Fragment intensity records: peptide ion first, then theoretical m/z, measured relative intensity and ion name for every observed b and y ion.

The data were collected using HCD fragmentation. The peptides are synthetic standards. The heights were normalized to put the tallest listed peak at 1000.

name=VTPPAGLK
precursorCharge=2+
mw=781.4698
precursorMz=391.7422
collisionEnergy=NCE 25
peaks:
1. Mz 582.361 Int 1000 [y6]
2. Mz 291.684 Int 747 [y6++]
3. Mz 201.123 Int 247 [b2]
4. Mz 485.308 Int 145 [y5]
5. Mz 683.409 Int 57 [y7]
6. Mz 147.113 Int 33 [y1]
7. Mz 342.208 Int 17 [y7++]
8. Mz 243.158 Int 13 [y5++]
9. Mz 388.255 Int 7 [y4]
10. Mz 260.197 Int 6 [y2]
11. Mz 317.218 Int 4 [y3]

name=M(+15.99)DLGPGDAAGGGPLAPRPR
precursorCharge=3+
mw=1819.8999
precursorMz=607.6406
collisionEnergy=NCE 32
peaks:
1. Mz 723.384 Int 1000 [y16++]
2. Mz 694.873 Int 653 [y15++]
3. Mz 560.323 Int 303 [y12++]
4. Mz 263.070 Int 268 [b2]
5. Mz 779.926 Int 218 [y17++]
6. Mz 376.154 Int 192 [b3]
7. Mz 524.804 Int 113 [y11++]
8. Mz 646.347 Int 106 [y14++]
9. Mz 489.286 Int 88 [y10++]
10. Mz 617.836 Int 79 [y13++]
11. Mz 837.440 Int 71 [y18++]
12. Mz 433.175 Int 29 [b4]
13. Mz 272.172 Int 19 [y2]
14. Mz 460.775 Int 15 [y9++]
15. Mz 977.564 Int 14 [y10]
16. Mz 432.264 Int 10 [y8++]
17. Mz 596.363 Int 9 [y5]
18. Mz 175.119 Int 9 [y1]
19. Mz 403.753 Int 9 [y7++]
20. Mz 806.500 Int 7 [y7]
21. Mz 1048.601 Int 6 [y11]
22. Mz 298.685 Int 5 [y5++]
23. Mz 863.521 Int 4 [y8]
24. Mz 263.166 Int 4 [y4++]
25. Mz 920.542 Int 3 [y9]
26. Mz 1119.638 Int 3 [y12]
27. Mz 773.313 Int 2 [b8]
28. Mz 587.249 Int 2 [b6]

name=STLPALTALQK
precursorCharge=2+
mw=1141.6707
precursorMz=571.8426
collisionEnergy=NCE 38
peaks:
1. Mz 841.514 Int 1000 [y8]
2. Mz 744.461 Int 618 [y7]
3. Mz 673.424 Int 507 [y6]
4. Mz 560.340 Int 484 [y5]
5. Mz 421.261 Int 433 [y8++]
6. Mz 189.087 Int 389 [b2]
7. Mz 147.113 Int 310 [y1]
8. Mz 459.293 Int 246 [y4]
9. Mz 388.255 Int 205 [y3]
10. Mz 275.171 Int 202 [y2]
11. Mz 954.598 Int 56 [y9]

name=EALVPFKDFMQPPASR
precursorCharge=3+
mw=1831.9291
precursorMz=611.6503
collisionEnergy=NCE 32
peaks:
1. Mz 527.294 Int 1000 [y5]
2. Mz 710.856 Int 598 [y12++]
3. Mz 314.171 Int 337 [b3]
4. Mz 201.087 Int 302 [b2]
5. Mz 1048.488 Int 262 [y9]
6. Mz 175.119 Int 139 [y1]
7. Mz 430.241 Int 135 [y4]
8. Mz 655.352 Int 107 [y6]
9. Mz 933.461 Int 100 [y8]
10. Mz 786.393 Int 97 [y7]
11. Mz 786.400 Int 97 [b14++]
12. Mz 760.390 Int 78 [y13++]
13. Mz 264.150 Int 73 [y5++]

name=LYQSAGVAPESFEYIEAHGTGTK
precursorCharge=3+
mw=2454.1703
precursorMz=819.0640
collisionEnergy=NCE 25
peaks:
1. Mz 833.391 Int 1000 [y15++]
2. Mz 868.910 Int 794 [y16++]
3. Mz 946.955 Int 626 [y18++]
4. Mz 1025.990 Int 440 [y20++]
5. Mz 982.473 Int 324 [y19++]
6. Mz 405.213 Int 194 [b3]
7. Mz 800.390 Int 184 [y8]
8. Mz 277.155 Int 174 [b2]
9. Mz 918.444 Int 145 [y17++]
10. Mz 1090.019 Int 141 [y21++]
11. Mz 1665.776 Int 127 [y15]
12. Mz 563.282 Int 107 [b5]
13. Mz 1076.537 Int 104 [y10]
14. Mz 463.251 Int 89 [y5]
15. Mz 671.347 Int 83 [y7]
16. Mz 600.310 Int 73 [y6]
17. Mz 913.474 Int 72 [y9]
18. Mz 492.245 Int 71 [b4]
19. Mz 719.372 Int 70 [b7]
20. Mz 1205.580 Int 65 [y11]
21. Mz 720.344 Int 61 [y13++]
22. Mz 147.113 Int 42 [y1]
23. Mz 1352.648 Int 42 [y12]
24. Mz 620.304 Int 38 [b6]
25. Mz 1736.813 Int 35 [y16]
26. Mz 1439.680 Int 30 [y13]
27. Mz 603.293 Int 29 [y11++]
28. Mz 790.409 Int 29 [b8]
29. Mz 457.241 Int 18 [y9++]

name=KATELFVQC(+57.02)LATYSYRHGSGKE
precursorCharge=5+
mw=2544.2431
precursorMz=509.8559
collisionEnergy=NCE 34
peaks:
1. Mz 678.321 Int 1000 [y12++]
2. Mz 690.382 Int 838 [b6]
3. Mz 543.314 Int 837 [b5]
4. Mz 642.802 Int 837 [y11++]
5. Mz 148.060 Int 775 [y1]
6. Mz 510.746 Int 769 [y9++]
7. Mz 592.278 Int 614 [y10++]
8. Mz 734.863 Int 333 [y13++]
9. Mz 430.230 Int 298 [b4]
10. Mz 814.878 Int 250 [y14++]
11. Mz 467.230 Int 206 [y8++]
12. Mz 789.451 Int 166 [b7]
13. Mz 276.155 Int 127 [y2]
14. Mz 1020.486 Int 118 [y9]
15. Mz 490.244 Int 116 [y13+++]
16. Mz 614.289 Int 109 [y6]
17. Mz 477.230 Int 95 [y5]
18. Mz 200.139 Int 90 [b2]
19. Mz 543.588 Int 88 [y14+++]
20. Mz 333.177 Int 83 [y3]
21. Mz 452.549 Int 80 [y12+++]
22. Mz 420.209 Int 79 [y4]
23. Mz 586.274 Int 68 [y15+++]
24. Mz 301.187 Int 67 [b3]
25. Mz 395.188 Int 61 [y10+++]
26. Mz 770.390 Int 60 [y7]
27. Mz 619.297 Int 60 [y16+++]
28. Mz 933.454 Int 58 [y8]
29. Mz 878.907 Int 57 [y15++]
30. Mz 806.390 Int 53 [y21+++]
31. Mz 428.870 Int 50 [y11+++]
32. Mz 345.695 Int 37 [b6++]
33. Mz 385.699 Int 32 [y7++]

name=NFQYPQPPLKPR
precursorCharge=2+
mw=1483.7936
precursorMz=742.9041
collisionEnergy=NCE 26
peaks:
1. Mz 932.568 Int 1000 [y8]
2. Mz 390.177 Int 451 [b3]
3. Mz 707.456 Int 243 [y6]
4. Mz 1095.631 Int 228 [y9]
5. Mz 553.241 Int 202 [b4]
6. Mz 612.348 Int 117 [y10++]
7. Mz 466.787 Int 90 [y8++]
8. Mz 548.319 Int 89 [y9++]
9. Mz 262.119 Int 86 [b2]
10. Mz 272.172 Int 74 [y2]
11. Mz 1223.690 Int 59 [y10]
12. Mz 354.232 Int 45 [y6++]
13. Mz 778.352 Int 40 [b6]
14. Mz 685.883 Int 39 [y11++]
15. Mz 175.119 Int 28 [y1]
16. Mz 610.404 Int 24 [y5]

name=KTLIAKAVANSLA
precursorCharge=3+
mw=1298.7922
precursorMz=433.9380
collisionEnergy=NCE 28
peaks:
1. Mz 549.338 Int 1000 [b11++]
2. Mz 456.318 Int 662 [b4]
3. Mz 505.821 Int 655 [b10++]
4. Mz 527.355 Int 526 [b5]
5. Mz 448.800 Int 362 [b9++]
6. Mz 535.832 Int 284 [y11++]
7. Mz 203.139 Int 243 [y2]
8. Mz 343.234 Int 243 [b3]
9. Mz 230.150 Int 187 [b2]
10. Mz 413.281 Int 160 [b8++]
11. Mz 726.487 Int 91 [b7]
12. Mz 328.229 Int 73 [b6++]
13. Mz 825.556 Int 65 [b8]
14. Mz 655.450 Int 64 [b6]
15. Mz 896.593 Int 48 [b9]
16. Mz 605.880 Int 44 [b12++]
17. Mz 1097.668 Int 42 [b11]
18. Mz 363.747 Int 29 [b7++]
19. Mz 290.171 Int 19 [y3]
20. Mz 1010.636 Int 16 [b10]
21. Mz 264.181 Int 11 [b5++]